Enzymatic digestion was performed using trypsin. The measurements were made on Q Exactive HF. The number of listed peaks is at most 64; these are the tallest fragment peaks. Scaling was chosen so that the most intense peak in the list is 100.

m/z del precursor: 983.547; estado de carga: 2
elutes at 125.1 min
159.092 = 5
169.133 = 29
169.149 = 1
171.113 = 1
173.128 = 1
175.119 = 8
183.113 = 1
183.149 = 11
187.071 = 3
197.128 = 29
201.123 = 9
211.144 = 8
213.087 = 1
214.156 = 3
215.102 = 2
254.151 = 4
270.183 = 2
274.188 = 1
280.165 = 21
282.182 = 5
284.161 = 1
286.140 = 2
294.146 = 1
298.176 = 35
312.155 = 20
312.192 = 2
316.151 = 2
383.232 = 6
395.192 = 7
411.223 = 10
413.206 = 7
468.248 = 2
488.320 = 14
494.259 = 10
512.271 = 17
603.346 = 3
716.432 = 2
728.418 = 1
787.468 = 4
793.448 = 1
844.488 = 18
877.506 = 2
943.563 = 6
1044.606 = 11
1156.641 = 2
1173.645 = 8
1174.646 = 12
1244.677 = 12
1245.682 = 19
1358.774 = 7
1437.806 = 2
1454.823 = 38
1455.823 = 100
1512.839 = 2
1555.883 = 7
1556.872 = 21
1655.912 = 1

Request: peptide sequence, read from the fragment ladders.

The 2+ precursor ion, m/z 983.547, has neutral mass 1965.079 Da.

y ions: C-terminus first, starting mass water plus a proton (19.018):
y1 175.119: +156.101 = R
y2 274.188: +99.069 = V
y4 488.320: +214.132 = perhaps L/I + T (order unknown)
y5 603.346: +115.026 = D
y6 716.432: +113.086 = L/I
y7 787.468: +71.036 = A
y8 844.488: +57.020 = G
y9 943.563: +99.075 = V
y10 1044.606: +101.043 = T
y11 1173.645: +129.039 = E
y12 1244.677: +71.032 = A
y14 1454.823: +210.146 = perhaps L/I + P (order unknown)
y15 1555.883: +101.060 = T
Step from the final y ion to the whole peptide (MH+): 410.20 = a gap, not read here

Take a proton (1.007) as the start and read the b series from the N-terminus:
b2 215.102: +214.095 = perhaps D + V (order unknown)
b3 312.155: +97.053 = P
b4 411.223: +99.068 = V
b5 512.271: +101.048 = T
b? 793.448: +281.177 = a gap, not read here

From these steps alone: [214.095 Da]PVT[210.146 Da]AETVGALD[214.132 Da]VR. Any L could be I.

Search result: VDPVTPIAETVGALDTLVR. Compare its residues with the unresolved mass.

VD accounts for the 214.095 gap (calc. 214.095).
PI accounts for the 210.146 gap (calc. 210.137).
TL accounts for the 214.132 gap (calc. 214.132).
Whole peptide: calculated 1965.078 Da, measured 1965.079.

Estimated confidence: secure, 99%
Annotated peaks: 175.119 (y1), 215.102 (b2), 274.188 (y2), 280.165 (int(PVT-H2O)), 282.182 (int(PIA)), 284.161 (a3), 294.146 (b3-H2O), 298.176 (int(PVT)), 312.155 (b3), 312.192 (int(TPI)), 383.232 (a4), 411.223 (b4), 413.206 (int(DPVT)), 488.320 (y4), 494.259 (b5-H2O), 512.271 (b5), 603.346 (y5), 716.432 (y6), 787.468 (y7), 793.448 (b8), 844.488 (y8), 943.563 (y9), 1044.606 (y10), 1173.645 (y11), 1244.677 (y12), 1437.806 (y14-NH3), 1454.823 (y14), 1555.883 (y15)